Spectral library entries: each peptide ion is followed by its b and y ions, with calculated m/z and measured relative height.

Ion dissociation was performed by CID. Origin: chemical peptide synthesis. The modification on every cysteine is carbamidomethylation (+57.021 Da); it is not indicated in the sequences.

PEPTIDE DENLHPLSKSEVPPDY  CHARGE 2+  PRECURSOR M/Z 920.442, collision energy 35
359.12 | 1 = b3 / 394.16 | 7 = y3 / 472.20 | 1 = b4 / 491.21 | 77 = y4 /
590.28 | 2 = y5 / 609.26 | 11 = b5 / 675.34 | 2 = b12²⁺ / 684.84 | 3 = y12²⁺ /
723.86 | 3 = b13²⁺ / 741.39 | 7 = y13²⁺ / 772.39 | 3 = b14²⁺ / 798.41 | 2 = y14²⁺ /
819.40 | 3 = b7 / 829.90 | 9 = b15²⁺ / 862.93 | 4 = y15²⁺ / 906.43 | 1 = b8 /
1021.48 | 2 = y9 / 1034.53 | 2 = b9 / 1231.62 | 21 = y11 / 1250.60 | 5 = b11 /
1349.67 | 100 = b12 / 1368.68 | 2 = y12

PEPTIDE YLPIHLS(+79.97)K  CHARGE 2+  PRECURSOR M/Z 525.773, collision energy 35
277.15 | 81 = b2 / 312.68 | 1 = b5²⁺ / 314.11 | 2 = y2 / 339.17 | 82 = y5²⁺ /
369.22 | 2 = b6²⁺ / 374.21 | 1 = b3 / 387.70 | 34 = y6²⁺ / 427.20 | 3 = y3 /
444.24 | 1 = y7²⁺ / 452.72 | 2 = b7²⁺ / 487.29 | 4 = b4 / 564.25 | 4 = y4 /
624.35 | 4 = b5 / 677.34 | 45 = y5 / 737.43 | 3 = b6 / 774.39 | 100 = y6

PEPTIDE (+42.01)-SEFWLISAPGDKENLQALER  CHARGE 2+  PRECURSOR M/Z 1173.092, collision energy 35
406.16 | 22 = b3 / 417.25 | 1 = y3 / 488.28 | 3 = y4 / 592.24 | 54 = b4 /
616.34 | 2 = y5 / 685.36 | 8 = y12²⁺ / 687.34 | 3 = b12²⁺ / 705.32 | 32 = b5 /
720.88 | 2 = y13²⁺ / 729.43 | 3 = y6 / 764.39 | 6 = y14²⁺ / 818.41 | 7 = b6 /
820.93 | 3 = y15²⁺ / 843.47 | 8 = y7 / 877.48 | 5 = y16²⁺ / 905.44 | 2 = b7 /
970.52 | 5 = y17²⁺ / 972.51 | 6 = y8 / 1044.05 | 5 = y18²⁺ / 1100.61 | 26 = y9 /
1108.57 | 2 = y19²⁺ / 1215.63 | 3 = y10 / 1272.65 | 6 = y11 / 1369.71 | 100 = y12 /
1440.74 | 21 = y13 / 1502.72 | 1 = b13 / 1527.78 | 45 = y14 / 1640.86 | 13 = y15 /
1753.94 | 4 = y16

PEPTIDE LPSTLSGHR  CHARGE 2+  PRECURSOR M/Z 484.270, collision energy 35
175.12 | 4 = y1 / 211.14 | 6 = b2 / 285.16 | 2 = y5²⁺ / 298.18 | 3 = b3 /
312.18 | 1 = y2 / 369.20 | 10 = y3 / 379.20 | 12 = y7²⁺ / 397.21 | 1 = b8²⁺ /
399.22 | 5 = b4 / 427.73 | 100 = y8²⁺ / 456.23 | 24 = y4 / 512.31 | 6 = b5 /
569.32 | 12 = y5 / 599.34 | 2 = b6 / 670.36 | 8 = y6 / 757.40 | 31 = y7 /
793.42 | 5 = b8 / 854.45 | 4 = y8

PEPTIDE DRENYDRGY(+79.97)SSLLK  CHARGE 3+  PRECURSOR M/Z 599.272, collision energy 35
260.20 | 36 = y2 / 272.14 | 4 = b2 / 339.65 | 100 = b5²⁺ / 373.28 | 4 = y3 /
401.18 | 4 = b3 / 460.31 | 4 = y4 / 475.21 | 13 = b7²⁺ / 502.25 | 43 = y8²⁺ /
503.72 | 4 = b8²⁺ / 515.22 | 6 = b4 / 547.34 | 6 = y5 / 559.77 | 6 = y9²⁺ /
625.24 | 8 = b9²⁺ / 641.30 | 4 = y10²⁺ / 668.75 | 8 = b10²⁺ / 678.28 | 9 = b5 /
698.32 | 11 = y11²⁺ / 712.27 | 28 = b11²⁺ / 762.84 | 4 = y12²⁺ / 768.81 | 75 = b12²⁺ /
790.37 | 4 = y6 / 793.31 | 34 = b6 / 825.35 | 70 = b13²⁺ / 847.40 | 9 = y7

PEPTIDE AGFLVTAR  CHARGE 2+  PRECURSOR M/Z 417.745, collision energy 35
175.12 | 3 = y1 / 246.16 | 11 = y2 / 276.13 | 25 = b3 / 347.20 | 62 = y3 /
353.72 | 41 = y6²⁺ / 382.23 | 3 = y7²⁺ / 389.22 | 52 = b4 / 446.27 | 100 = y4 /
488.29 | 44 = b5 / 559.36 | 39 = y5 / 589.33 | 7 = b6 / 660.37 | 2 = b7 /
706.42 | 5 = y6 / 763.45 | 2 = y7

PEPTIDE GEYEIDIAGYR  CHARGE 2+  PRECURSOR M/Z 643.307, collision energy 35
187.07 | 1 = b2 / 338.18 | 16 = y2 / 350.13 | 12 = b3 / 395.20 | 94 = y3 /
466.24 | 65 = y4 / 479.18 | 28 = b4 / 550.27 | 74 = y9²⁺ / 579.32 | 22 = y5 /
592.26 | 52 = b5 / 614.80 | 2 = y10²⁺ / 694.35 | 100 = y6 / 707.29 | 18 = b6 /
807.44 | 62 = y7 / 820.37 | 47 = b7 / 891.41 | 76 = b8 / 936.48 | 29 = y8 /
948.43 | 15 = b9 / 1099.54 | 17 = y9 / 1111.49 | 13 = b10

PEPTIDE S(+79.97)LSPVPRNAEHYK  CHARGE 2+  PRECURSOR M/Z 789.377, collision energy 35
281.09 | 2 = b2 / 310.18 | 11 = y2 / 368.12 | 2 = b3 / 447.24 | 49 = y3 /
459.23 | 10 = y7²⁺ / 466.22 | 11 = b8²⁺ / 501.74 | 1 = b9²⁺ / 507.76 | 6 = y8²⁺ /
564.24 | 6 = b5 / 566.26 | 2 = b10²⁺ / 576.28 | 10 = y4 / 605.82 | 53 = y10²⁺ /
634.79 | 5 = b11²⁺ / 647.31 | 2 = y5 / 649.34 | 97 = y11²⁺ / 661.30 | 8 = b6 /
705.88 | 100 = y12²⁺ / 716.32 | 46 = b12²⁺ / 761.36 | 3 = y6 / 817.40 | 3 = b7 /
1002.48 | 1 = b9 / 1014.51 | 28 = y8 / 1131.52 | 13 = b10 / 1210.63 | 3 = y10 /
1268.58 | 3 = b11

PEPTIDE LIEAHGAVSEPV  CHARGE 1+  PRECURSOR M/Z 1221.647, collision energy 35
564.31 | 6 = b5 / 621.34 | 6 = b6 / 692.37 | 14 = b7 / 791.44 | 44 = b8 /
795.40 | 6 = y8 / 866.44 | 5 = y9 / 878.47 | 8 = b9 / 995.48 | 2 = y10 /
1007.52 | 100 = b10 / 1104.57 | 2 = b11